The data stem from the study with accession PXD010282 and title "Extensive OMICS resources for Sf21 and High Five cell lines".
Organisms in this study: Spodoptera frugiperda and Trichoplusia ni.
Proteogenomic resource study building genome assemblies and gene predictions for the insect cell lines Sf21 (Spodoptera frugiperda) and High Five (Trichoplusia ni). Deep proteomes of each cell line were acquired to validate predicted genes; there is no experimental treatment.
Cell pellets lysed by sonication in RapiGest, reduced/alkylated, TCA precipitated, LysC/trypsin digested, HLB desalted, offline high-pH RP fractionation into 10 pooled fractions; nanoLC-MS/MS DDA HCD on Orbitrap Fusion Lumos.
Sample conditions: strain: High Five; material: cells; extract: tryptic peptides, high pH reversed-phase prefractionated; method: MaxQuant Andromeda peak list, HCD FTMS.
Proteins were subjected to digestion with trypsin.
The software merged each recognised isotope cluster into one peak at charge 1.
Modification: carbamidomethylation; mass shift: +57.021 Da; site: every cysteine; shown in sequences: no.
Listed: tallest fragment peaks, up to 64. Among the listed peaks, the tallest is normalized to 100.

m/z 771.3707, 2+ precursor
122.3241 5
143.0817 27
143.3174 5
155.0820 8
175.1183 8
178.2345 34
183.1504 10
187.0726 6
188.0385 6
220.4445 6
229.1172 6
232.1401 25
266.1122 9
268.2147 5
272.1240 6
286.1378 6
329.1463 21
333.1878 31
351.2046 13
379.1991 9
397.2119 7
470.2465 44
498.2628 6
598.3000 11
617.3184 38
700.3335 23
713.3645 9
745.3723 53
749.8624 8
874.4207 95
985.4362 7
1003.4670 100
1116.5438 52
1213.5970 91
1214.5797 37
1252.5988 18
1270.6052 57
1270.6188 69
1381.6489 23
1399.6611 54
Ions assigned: 175.1183 = y1, 232.1401 = y2, 333.1878 = y3, 470.2465 = y4, 617.3184 = y5, 745.3723 = y6, 874.4207 = y7, 1003.4670 = y8, 1116.5438 = y9, 1213.5970 = y10, 1270.6188 = y11, 1399.6611 = y12, 700.3335 = y12²⁺, 143.0817 = b1, 272.1240 = b2, 329.1463 = b3, 598.3000 = y10-H2O²⁺, 1252.5988 = y11-H2O, 1381.6489 = y12-H2O, 155.0820 = internal GP, 187.0726 = internal EG
Proposed peptides: {"(+43.01)-VEGPLEEQFHTGR": 0.90}
Chemical formula: C66H100N20O23 | Calculated mass: 1540.7270 Da | Error: -0.1 ppm | Matched intensity: 77% | Backbone bonds with an ion: 12 of 12 | Neutral mass: 1540.727 Da | Order not shown by the fragments: none